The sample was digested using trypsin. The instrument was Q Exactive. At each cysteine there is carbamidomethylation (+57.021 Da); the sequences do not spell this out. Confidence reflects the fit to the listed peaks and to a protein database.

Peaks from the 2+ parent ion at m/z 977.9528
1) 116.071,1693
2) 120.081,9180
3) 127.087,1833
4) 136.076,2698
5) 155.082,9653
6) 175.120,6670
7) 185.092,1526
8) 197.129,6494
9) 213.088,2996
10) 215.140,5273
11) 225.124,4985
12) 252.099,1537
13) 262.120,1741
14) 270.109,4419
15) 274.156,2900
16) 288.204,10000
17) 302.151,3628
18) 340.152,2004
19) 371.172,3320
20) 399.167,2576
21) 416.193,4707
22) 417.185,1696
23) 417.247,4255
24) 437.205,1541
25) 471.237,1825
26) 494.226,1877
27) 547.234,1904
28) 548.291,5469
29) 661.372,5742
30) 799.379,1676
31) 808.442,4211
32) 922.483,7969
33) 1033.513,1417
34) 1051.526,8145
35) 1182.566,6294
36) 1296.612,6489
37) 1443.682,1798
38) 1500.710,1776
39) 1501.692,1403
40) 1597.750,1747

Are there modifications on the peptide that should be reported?
Modifications to report: none.

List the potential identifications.
ELDPGFNMENFLMELR (0.99)

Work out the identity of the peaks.
y2+ 288.204; int(PG) 155.082; imm F 120.081; y8+ 1051.526; y7+ 922.483; y1+ 175.120; y10+ 1296.612; y9+ 1182.566; y5+ 661.372; y4+ 548.291; a2+ 215.140; b2-H2O+ 225.124; int(PGFN) 416.193; int(DPG) 270.109; y3+ 417.247; y6+ 808.442; int(PGF) 302.151; int(DP) 213.088; b3-H2O+ 340.152; int(PGFNM) 547.234; b5-H2O+ 494.226; int(PG-CO) 127.087; y11+ 1443.682; y12+ 1500.710; y13+ 1597.750; int(FN) 262.120; y13++ 799.379; b4-H2O+ 437.205; int(DP-CO) 185.092; y8-H2O+ 1033.513

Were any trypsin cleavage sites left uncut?
None present.